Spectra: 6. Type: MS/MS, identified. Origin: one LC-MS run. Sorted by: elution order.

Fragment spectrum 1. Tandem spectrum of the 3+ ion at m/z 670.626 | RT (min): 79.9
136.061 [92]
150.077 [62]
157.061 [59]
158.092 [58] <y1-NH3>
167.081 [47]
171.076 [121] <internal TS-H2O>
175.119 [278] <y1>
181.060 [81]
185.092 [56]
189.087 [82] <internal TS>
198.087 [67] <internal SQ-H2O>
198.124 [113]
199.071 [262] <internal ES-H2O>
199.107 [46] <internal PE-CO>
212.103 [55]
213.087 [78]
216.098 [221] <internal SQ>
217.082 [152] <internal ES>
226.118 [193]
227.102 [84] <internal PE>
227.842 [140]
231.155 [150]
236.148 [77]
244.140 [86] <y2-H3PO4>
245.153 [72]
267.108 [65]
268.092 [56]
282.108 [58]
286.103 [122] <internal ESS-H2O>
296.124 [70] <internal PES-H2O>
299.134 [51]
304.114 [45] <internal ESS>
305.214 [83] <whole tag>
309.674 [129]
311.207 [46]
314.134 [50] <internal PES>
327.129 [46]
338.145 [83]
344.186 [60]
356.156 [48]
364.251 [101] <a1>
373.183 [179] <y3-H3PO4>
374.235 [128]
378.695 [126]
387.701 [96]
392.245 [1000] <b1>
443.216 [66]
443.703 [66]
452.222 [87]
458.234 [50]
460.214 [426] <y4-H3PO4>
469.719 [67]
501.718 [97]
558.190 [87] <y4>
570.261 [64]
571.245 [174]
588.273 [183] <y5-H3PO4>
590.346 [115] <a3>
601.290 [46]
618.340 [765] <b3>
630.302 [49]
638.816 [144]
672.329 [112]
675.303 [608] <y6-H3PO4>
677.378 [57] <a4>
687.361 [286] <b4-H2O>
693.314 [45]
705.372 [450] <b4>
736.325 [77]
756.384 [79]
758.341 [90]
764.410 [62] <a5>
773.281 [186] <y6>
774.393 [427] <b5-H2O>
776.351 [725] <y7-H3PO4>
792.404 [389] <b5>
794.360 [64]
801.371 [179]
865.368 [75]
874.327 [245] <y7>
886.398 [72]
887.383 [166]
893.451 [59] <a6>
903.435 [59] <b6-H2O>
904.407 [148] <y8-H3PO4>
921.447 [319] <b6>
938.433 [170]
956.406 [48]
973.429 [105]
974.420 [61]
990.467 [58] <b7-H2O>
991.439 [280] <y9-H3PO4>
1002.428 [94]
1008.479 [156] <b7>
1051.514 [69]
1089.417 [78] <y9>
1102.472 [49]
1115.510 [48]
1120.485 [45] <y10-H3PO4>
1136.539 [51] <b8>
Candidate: [+304.2071]-SPESSESQTSQSES[+79.9663]R, probability 0.95
Mods: a TMTpro tag on the N-terminus and phosphorylation on S14

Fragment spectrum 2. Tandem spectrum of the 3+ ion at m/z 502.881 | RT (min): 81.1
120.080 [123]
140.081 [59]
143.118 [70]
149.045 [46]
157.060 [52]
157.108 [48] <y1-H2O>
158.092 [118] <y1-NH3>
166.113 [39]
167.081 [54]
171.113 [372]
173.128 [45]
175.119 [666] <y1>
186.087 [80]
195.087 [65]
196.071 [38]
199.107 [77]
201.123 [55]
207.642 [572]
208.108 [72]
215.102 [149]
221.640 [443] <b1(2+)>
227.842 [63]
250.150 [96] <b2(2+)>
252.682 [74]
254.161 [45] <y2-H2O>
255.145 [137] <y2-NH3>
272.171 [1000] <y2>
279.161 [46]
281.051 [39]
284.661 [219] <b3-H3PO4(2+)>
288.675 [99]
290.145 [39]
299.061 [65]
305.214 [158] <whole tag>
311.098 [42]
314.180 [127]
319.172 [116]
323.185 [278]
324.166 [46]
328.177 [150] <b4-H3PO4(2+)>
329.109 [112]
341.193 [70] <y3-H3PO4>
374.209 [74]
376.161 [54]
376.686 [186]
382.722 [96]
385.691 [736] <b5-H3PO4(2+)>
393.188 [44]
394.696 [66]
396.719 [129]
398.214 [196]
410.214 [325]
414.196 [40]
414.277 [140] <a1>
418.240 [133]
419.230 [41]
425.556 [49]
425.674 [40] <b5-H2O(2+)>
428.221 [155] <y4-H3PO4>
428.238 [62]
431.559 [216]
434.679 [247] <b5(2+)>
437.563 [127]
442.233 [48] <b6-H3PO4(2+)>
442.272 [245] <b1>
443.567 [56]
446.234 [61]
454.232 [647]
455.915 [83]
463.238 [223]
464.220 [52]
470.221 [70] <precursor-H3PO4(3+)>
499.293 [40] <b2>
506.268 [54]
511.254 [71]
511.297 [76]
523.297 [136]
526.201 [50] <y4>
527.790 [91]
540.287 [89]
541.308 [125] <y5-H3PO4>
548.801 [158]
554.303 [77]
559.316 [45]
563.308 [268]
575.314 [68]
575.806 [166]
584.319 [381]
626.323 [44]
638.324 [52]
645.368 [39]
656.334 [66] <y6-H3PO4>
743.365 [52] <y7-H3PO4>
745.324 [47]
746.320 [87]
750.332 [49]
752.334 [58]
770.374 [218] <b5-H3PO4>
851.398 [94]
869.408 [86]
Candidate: [+304.2071]-HGS[+79.9663]SDISS[+79.9663]PR, probability 0.95
Mods: a TMTpro tag on the N-terminus, phosphorylation on S3 and phosphorylation on S8

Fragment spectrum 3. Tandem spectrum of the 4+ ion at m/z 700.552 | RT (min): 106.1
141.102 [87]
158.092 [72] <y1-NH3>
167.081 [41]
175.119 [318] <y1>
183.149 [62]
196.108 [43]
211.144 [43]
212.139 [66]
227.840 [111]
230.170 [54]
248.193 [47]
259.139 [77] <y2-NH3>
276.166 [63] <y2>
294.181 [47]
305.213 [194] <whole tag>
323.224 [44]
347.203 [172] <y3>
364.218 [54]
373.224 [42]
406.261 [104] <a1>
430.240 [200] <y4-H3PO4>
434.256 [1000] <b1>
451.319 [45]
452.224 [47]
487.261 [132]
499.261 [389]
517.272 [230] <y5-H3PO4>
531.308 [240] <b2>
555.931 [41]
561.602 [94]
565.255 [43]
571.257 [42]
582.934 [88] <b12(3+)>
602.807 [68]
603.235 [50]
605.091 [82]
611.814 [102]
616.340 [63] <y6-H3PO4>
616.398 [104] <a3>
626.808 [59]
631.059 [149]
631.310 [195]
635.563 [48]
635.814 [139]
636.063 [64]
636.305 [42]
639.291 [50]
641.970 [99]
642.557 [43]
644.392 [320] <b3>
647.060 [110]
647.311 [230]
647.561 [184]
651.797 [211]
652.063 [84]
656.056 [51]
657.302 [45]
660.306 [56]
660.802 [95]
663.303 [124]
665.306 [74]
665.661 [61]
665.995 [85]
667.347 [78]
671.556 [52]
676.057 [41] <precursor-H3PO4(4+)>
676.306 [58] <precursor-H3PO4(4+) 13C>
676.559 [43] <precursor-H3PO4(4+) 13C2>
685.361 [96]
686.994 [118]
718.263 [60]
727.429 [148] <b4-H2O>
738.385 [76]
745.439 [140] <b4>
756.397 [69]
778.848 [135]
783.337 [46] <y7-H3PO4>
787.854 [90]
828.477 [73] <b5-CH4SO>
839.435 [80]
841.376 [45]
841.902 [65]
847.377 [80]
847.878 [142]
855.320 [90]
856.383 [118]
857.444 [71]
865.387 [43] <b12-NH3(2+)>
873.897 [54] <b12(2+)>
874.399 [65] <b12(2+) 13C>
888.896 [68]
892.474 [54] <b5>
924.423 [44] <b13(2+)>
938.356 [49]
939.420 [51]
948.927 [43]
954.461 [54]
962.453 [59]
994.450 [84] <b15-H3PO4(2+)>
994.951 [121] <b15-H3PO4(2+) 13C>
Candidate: [+304.2071]-EPLTM[+15.9949]HSDREDDTAS[+79.9663]VST[+79.9663]ATR, probability 0.90
Mods: a TMTpro tag on the N-terminus, oxidation on M5, phosphorylation on S15 and phosphorylation on T18

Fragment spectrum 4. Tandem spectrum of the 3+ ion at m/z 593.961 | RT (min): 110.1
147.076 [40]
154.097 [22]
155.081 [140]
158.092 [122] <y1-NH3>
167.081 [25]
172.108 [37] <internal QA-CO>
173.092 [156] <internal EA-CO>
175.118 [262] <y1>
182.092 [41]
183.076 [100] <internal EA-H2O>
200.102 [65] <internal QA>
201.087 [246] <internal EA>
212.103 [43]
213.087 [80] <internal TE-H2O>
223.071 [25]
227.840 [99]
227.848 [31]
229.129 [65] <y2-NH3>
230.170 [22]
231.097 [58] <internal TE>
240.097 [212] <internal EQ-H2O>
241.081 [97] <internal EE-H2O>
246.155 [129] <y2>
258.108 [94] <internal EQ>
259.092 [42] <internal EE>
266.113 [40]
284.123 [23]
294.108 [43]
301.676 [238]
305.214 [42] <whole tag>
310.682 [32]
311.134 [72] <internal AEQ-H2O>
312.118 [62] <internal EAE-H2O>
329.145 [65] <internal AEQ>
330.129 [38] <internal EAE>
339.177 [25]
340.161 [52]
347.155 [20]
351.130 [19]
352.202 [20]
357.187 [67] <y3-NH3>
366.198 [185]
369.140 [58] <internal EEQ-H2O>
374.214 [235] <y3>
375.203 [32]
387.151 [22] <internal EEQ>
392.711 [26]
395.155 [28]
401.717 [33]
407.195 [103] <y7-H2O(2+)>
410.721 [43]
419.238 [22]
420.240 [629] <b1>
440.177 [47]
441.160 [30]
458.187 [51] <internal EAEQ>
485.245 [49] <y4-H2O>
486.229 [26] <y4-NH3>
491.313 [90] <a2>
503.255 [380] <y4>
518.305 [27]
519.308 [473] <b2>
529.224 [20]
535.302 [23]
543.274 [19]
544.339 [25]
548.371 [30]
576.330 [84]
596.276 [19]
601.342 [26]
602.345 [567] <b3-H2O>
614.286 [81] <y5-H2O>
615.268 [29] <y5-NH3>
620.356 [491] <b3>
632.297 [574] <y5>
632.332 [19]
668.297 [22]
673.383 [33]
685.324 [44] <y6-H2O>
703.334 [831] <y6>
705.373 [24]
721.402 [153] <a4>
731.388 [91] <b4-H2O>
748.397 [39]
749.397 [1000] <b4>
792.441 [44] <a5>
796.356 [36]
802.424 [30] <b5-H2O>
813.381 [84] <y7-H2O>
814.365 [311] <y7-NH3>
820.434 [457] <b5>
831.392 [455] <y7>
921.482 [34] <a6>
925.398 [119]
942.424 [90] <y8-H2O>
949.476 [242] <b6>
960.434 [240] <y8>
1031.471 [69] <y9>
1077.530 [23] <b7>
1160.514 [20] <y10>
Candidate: [+304.2071]-DVTEAEQAEEQAR, probability 0.99
Mods: a TMTpro tag on the N-terminus

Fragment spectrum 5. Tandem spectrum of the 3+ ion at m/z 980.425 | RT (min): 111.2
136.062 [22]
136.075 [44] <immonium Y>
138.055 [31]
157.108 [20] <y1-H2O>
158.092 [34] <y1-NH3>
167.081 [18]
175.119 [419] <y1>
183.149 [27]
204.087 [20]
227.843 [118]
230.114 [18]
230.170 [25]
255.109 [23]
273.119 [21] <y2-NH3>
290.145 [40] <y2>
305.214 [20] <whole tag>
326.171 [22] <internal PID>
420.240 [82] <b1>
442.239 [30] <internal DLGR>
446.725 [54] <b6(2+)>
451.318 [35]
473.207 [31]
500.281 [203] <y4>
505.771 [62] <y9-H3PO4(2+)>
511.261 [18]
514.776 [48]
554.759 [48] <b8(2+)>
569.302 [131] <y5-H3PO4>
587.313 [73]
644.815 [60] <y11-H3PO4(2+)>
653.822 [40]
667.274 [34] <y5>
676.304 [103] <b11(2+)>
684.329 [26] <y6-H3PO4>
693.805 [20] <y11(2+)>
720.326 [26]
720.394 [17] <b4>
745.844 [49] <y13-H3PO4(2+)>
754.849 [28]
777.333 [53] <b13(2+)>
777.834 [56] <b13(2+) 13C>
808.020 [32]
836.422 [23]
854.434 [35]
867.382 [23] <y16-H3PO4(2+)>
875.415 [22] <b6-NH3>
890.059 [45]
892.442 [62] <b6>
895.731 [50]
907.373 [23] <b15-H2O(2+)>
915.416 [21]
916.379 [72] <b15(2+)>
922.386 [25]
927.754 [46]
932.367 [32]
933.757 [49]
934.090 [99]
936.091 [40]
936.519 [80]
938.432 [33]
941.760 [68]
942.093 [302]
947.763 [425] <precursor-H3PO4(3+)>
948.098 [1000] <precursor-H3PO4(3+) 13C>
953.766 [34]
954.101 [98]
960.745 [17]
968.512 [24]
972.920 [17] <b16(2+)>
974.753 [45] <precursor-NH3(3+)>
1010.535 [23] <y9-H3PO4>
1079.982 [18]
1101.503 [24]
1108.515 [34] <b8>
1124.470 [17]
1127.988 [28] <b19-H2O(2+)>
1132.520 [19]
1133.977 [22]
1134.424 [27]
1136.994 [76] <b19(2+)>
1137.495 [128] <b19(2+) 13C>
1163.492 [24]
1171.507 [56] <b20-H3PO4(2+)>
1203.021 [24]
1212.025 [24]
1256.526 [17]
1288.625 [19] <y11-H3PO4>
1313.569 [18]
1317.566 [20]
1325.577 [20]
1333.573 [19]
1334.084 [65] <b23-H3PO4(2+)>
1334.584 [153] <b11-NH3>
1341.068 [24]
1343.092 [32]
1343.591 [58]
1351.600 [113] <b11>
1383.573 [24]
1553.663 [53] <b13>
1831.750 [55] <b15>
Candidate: [+304.2071]-DSGRGDSEAGDSDYDLGRDS[+79.9663]PIDR, probability 0.99
Mods: a TMTpro tag on the N-terminus and phosphorylation on S20

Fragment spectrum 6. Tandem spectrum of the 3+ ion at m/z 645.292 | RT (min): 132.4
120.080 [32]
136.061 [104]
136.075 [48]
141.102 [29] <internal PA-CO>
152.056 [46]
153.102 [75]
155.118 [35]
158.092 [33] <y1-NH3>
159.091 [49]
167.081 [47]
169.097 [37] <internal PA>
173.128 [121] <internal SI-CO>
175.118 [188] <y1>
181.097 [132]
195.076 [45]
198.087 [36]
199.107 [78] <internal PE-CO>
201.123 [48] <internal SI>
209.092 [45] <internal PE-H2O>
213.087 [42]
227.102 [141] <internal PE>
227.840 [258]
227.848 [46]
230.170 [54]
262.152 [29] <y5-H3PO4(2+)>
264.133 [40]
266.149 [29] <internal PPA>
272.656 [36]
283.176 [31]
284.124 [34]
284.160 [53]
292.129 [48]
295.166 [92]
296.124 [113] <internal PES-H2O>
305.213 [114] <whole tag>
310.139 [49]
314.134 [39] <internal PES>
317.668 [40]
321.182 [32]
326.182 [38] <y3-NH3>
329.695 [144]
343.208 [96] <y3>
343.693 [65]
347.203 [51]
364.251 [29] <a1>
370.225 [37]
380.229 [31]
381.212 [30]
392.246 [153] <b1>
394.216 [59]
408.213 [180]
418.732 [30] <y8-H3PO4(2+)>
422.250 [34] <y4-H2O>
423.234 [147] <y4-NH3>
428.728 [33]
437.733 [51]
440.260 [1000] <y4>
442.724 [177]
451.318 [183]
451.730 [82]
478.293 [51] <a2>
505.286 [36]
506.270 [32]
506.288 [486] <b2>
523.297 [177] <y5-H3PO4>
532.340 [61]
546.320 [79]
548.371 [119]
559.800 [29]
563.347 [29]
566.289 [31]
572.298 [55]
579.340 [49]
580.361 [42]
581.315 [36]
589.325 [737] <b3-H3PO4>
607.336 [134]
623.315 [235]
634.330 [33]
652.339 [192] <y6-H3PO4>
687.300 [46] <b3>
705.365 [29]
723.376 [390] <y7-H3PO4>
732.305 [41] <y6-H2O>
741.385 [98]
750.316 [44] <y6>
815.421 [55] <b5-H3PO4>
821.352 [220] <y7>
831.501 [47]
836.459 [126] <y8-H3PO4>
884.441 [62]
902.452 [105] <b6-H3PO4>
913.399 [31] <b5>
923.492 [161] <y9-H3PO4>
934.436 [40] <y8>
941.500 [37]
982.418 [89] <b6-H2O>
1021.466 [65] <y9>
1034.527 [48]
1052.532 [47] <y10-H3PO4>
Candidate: [+304.2071]-SNT[+79.9663]PESIAET[+79.9663]PPAR, probability 0.99
Mods: a TMTpro tag on the N-terminus, phosphorylation on T3 and phosphorylation on T10

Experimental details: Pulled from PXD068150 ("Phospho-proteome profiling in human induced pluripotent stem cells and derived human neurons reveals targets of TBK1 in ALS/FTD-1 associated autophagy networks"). This sample is of Homo sapiens origin. Sample details: method: TMTpro 18-plex, Orbitrap HCD MS2. Peptides were produced with trypsin as the protease. Spectra were acquired by HCD fragmentation.